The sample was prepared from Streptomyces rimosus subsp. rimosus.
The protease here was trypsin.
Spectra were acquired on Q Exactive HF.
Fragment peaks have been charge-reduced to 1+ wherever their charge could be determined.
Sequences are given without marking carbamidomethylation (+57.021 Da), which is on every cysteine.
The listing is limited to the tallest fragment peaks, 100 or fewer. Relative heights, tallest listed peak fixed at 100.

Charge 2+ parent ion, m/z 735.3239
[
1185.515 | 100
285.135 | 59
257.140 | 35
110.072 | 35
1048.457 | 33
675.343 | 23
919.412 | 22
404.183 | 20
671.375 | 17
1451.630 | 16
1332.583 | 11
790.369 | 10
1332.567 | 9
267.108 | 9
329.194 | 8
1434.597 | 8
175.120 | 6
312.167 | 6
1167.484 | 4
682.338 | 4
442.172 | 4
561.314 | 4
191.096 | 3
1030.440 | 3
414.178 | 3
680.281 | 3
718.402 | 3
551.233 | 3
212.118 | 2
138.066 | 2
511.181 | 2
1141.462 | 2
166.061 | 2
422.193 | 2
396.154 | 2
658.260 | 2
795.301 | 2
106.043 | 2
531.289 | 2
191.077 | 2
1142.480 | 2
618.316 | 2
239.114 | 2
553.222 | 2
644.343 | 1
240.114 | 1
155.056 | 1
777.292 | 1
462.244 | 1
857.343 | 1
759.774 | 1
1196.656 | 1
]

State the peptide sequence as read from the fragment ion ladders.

At charge 2+, a precursor m/z of 735.3239 gives a neutral mass of 1468.633 Da.

y ladder (C-terminus first), start = water + proton (19.018):
y1 175.120: +156.102 = R
y3 329.194: +154.074 = possibly G + P
y5 531.289: +202.095 = possibly A + M, or T + T
y6 618.316: +87.027 = S
y7 675.343: +57.027 = G
y8 790.369: +115.026 = D
y9 919.412: +129.043 = E
y10 1048.457: +129.045 = E
y11 1185.515: +137.058 = H
y12 1332.583: +147.068 = F
Difference between MH+ and the last y ion: 137.06 = H

b series, N-terminal end first, starting from the mass of a proton (1.007):
b2 285.135: +284.128 = possibly F + H
b3 422.193: +137.058 = H
b4 551.233: +129.040 = E
b5 680.281: +129.048 = E
b6 795.301: +115.020 = D
b? 1141.462: +346.161 = a stretch of undetermined residues
Subtracting water and the last b ion from MH+: 310.17 = a stretch of undetermined residues

From these steps alone: HFHEEDGS{202.095}{154.074}R.

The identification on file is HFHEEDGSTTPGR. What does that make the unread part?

TT accounts for the 202.095 gap (calc. 202.095).
PG accounts for the 154.074 gap (calc. 154.074).
Peptide mass: 1468.633 Da (calculated).

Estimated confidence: 99%
Peak annotations: 175.120 (y1) | 329.194 (y3) | 531.289 (y5) | 618.316 (y6) | 675.343 (y7) | 790.369 (y8) | 919.412 (y9) | 1048.457 (y10) | 1185.515 (y11) | 1332.583 (y12) | 285.135 (b2) | 422.193 (b3) | 551.233 (b4) | 680.281 (b5) | 795.301 (b6) | 1141.462 (b10) | 312.167 (y3-NH3) | 1030.440 (y10-H2O) | 404.183 (b3-H2O) | 777.292 (b6-H2O) | 257.140 (a2) | 239.114 (internal HE-CO) | 267.108 (internal HE) | 396.154 (internal HEE) | 414.178 (internal FHE) | 511.181 (internal HEED) | 110.072 (immonium H)